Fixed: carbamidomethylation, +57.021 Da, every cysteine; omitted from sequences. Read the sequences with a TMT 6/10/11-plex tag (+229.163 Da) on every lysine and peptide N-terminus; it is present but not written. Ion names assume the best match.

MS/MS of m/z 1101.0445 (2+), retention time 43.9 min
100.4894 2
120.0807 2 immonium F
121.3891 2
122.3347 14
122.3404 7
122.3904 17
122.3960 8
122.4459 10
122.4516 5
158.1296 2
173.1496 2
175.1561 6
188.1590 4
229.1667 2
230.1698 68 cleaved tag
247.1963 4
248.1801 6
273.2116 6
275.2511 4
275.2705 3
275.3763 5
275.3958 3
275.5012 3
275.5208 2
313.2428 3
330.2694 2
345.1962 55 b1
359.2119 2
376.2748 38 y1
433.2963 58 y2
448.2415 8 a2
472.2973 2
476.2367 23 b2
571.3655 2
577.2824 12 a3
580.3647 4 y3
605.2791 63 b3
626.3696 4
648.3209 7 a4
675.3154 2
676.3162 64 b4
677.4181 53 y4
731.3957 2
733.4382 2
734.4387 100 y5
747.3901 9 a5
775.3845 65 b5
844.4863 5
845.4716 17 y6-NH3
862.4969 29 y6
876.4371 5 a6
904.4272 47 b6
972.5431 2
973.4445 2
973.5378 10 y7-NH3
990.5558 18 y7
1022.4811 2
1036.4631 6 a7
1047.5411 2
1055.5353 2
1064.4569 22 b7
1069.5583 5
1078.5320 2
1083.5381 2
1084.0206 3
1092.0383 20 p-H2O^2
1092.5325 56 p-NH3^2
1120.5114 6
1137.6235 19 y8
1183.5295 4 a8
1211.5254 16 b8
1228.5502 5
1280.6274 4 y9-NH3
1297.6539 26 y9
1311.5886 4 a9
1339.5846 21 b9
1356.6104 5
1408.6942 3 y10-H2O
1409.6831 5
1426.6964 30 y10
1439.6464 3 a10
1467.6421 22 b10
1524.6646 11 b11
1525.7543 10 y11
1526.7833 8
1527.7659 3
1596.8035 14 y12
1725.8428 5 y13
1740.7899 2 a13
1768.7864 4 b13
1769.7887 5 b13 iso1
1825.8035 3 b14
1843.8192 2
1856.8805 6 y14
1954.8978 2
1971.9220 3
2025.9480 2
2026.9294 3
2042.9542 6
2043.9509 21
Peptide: DMEAVECFQQGPFGK
Confidence: 99%
PTMs: only the fixed ones; Molecular formula: C91[13C]8H151N21[15N]2O29S2; Theoretical neutral mass: 2200.0699 Da; Explained intensity: 82%; Observed mass: 2200.074 Da; Residues whose order the peaks leave open: none

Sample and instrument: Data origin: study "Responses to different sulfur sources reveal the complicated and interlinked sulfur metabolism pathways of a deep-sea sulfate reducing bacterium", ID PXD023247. Sample: Oceanidesulfovibrio marinus. Recorded for this sample: run type: fraction series; strain: CS1; material: cells. Proteins were proteolysed with trypsin. Instrument and fragmentation method: Q Exactive Plus, HCD.